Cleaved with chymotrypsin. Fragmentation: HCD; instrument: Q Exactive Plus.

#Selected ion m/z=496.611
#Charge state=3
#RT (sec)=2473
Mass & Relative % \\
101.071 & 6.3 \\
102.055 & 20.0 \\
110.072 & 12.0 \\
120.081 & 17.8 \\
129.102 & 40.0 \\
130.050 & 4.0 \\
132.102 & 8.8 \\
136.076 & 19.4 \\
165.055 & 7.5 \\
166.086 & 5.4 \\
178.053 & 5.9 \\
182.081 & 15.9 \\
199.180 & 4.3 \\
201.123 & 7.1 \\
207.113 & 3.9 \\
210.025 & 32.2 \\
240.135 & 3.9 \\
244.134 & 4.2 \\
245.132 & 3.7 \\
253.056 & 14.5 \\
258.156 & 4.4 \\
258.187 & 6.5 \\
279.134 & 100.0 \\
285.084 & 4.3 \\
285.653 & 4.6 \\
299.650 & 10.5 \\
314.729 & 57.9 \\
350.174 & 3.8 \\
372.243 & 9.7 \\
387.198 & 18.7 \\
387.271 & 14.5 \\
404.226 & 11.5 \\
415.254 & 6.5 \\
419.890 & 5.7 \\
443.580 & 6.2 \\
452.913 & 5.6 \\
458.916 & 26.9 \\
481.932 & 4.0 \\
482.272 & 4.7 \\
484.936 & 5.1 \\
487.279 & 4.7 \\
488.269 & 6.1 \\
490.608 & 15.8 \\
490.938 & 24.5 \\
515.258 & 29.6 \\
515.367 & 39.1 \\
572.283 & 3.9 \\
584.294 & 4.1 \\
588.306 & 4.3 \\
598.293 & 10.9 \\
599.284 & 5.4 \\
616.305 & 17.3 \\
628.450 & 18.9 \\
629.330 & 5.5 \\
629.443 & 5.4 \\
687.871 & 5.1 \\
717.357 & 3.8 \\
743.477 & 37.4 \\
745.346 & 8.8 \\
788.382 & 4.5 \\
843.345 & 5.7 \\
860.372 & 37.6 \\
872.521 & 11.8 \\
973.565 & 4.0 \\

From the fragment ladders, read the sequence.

Taking the precursor at m/z 496.611 with its charge of 3+, we get a neutral mass of 1486.811 Da.

y-ion ladder, read starting at the C-terminus, from H2O plus a proton (19.018):
y1 132.102: +113.084 = L/I
y3 387.271: +255.169 = a gap (could be R + V, in either order)
y4 515.367: +128.096 = K
y5 628.450: +113.083 = L/I
y6 743.477: +115.027 = D
y7 872.521: +129.044 = E
y8 973.565: +101.044 = T
Difference between MH+ and the last y ion: 514.25 = residues not identified by this step

With a proton (1.007) as the starting point, the b ladder from the N-terminus reads:
b2 258.156: +257.149 = a gap (could be E + K, or R + T, in either order)
b3 387.198: +129.042 = E
b4 515.258: +128.060 = Q
b5 616.305: +101.047 = T
b6 745.346: +129.041 = E
b7 860.372: +115.026 = D

So far the sequence reads <gap 257.149>EQTEDLK<gap 255.169>L, with masses in place of the unread parts. L is written for L/I.

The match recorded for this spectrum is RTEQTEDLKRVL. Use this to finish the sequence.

- RT: calculated 257.149, observed 257.149
- RV: calculated 255.170, observed 255.169
The whole peptide comes to 1486.810 Da, against 1486.811 measured.

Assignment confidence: firm
Ions assigned: [(101.071, "immonium Q"), (102.055, "immonium E"), (132.102, "y1"), (258.156, "b2"), (258.187, "y4^2+"), (299.650, "b5-H2O^2+"), (314.729, "y5^2+"), (372.243, "y6^2+"), (387.198, "b3"), (387.271, "y3"), (490.608, "precursor-H2O^3+"), (490.938, "precursor-NH3^3+"), (515.258, "b4"), (515.367, "y4"), (588.306, "a5"), (598.293, "b5-H2O"), (599.284, "b5-NH3"), (616.305, "b5"), (628.450, "y5"), (629.330, "b10^2+"), (717.357, "a6"), (743.477, "y6"), (745.346, "b6"), (843.345, "b7-NH3"), (860.372, "b7"), (872.521, "y7"), (973.565, "y8")]